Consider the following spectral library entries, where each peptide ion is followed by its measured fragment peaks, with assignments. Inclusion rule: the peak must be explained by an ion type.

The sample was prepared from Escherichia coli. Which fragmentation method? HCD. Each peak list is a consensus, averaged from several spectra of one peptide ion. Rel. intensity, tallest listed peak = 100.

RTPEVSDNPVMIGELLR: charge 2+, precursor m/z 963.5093
(1769.935 8) [y16]|(1751.891 12) [b16]|(1668.868 13) [y15]|(1525.736 10) [b14]|(1442.763 9) [y13]|(1339.669 7) [b12]|(1226.595 7) [b11]|(1141.642 73) [y10]
(1027.599 10) [y9]|(955.000 100) [precursor-NH3^2+]|(954.504 60) [precursor-H2O^2+]|(899.424 12) [b8]|(785.379 82) [b7]|(763.366 17) [b14^2+]|(670.343 6) [b6]|(583.313 6) [b5]
(484.247 19) [b4]|(401.286 13) [y3]|(288.203 10) [y2]|(258.156 10) [b2]|(197.128 6) [int PV]|(187.072 4) [int GE]|(175.119 48) [y1]|(171.112 6) [int IG]
(169.133 8) [int PV-CO]|(157.108 10) [y1-H2O]|(143.118 5) [int IG-CO]
Est. probability: 99%